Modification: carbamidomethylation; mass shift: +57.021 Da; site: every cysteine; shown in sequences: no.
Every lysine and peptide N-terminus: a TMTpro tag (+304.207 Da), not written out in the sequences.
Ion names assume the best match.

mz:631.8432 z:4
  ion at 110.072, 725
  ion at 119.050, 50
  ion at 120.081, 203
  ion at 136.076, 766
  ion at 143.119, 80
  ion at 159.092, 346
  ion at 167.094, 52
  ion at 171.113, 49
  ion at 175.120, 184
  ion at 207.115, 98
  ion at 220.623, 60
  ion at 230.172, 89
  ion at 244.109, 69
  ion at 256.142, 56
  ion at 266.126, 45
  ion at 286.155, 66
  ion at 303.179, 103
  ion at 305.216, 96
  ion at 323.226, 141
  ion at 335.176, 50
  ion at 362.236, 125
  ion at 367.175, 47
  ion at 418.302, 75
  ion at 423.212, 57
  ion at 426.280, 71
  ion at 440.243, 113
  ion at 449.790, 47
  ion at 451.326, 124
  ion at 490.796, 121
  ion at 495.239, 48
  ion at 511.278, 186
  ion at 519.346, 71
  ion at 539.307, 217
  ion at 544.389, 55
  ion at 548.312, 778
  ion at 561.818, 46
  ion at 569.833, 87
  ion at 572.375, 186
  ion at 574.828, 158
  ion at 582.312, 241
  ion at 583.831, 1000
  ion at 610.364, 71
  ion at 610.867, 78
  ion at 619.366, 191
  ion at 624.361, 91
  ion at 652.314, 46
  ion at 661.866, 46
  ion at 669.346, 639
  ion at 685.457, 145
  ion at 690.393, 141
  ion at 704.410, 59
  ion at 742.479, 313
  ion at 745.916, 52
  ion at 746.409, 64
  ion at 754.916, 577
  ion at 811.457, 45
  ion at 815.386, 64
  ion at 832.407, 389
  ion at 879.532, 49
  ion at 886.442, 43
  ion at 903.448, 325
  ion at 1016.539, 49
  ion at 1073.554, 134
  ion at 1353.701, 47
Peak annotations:
y1 175.120
y2 303.179
y3 440.243
y3++ 220.623
y4 511.278
y4++ 256.142
y5 582.312
y6 669.346
y6++ 335.176
y7 832.407
y8 903.448
y9 1016.539
y10 1073.554
b1 362.236
b3 572.375
b4 685.457
b5 742.479
b6 879.532
b7++ 490.796
b8++ 548.312
b9++ 583.831
b12++ 754.916
b13++ 811.457
y2-NH3 286.155
y3-NH3 423.212
y6-NH3 652.314
y7-NH3 815.386
b8-H2O++ 539.307
b9-H2O++ 574.828
b10-H2O++ 624.361
b12-H2O++ 745.916
internal LG-CO 143.119
internal LG 171.113
internal WG 244.109
internal HQ 266.126
internal SAAH 367.175
H immonium 110.072
Y immonium 136.076
W immonium 159.092
cleaved tag 305.216
Peptide call: GPLLGHTDAVWGLAYSAAHQR
Conf.: 99%
Close rivals: nothing close
Formula: C108[13C]7H175N31[15N]2O31
Monoisotopic mass: 2523.3307 Da
From protein: Striatin (Strn, O55106)
Protein positions: 563-583
Taxon: Mus musculus
Observed mass: 2523.344 Da

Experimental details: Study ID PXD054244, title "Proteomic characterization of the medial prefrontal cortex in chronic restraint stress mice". Sample organism: Mus musculus. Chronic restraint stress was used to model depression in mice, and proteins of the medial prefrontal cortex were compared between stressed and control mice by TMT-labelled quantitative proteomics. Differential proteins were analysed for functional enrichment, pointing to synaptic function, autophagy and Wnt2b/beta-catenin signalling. Digest: trypsin. Instrument | Orbitrap Fusion Lumos.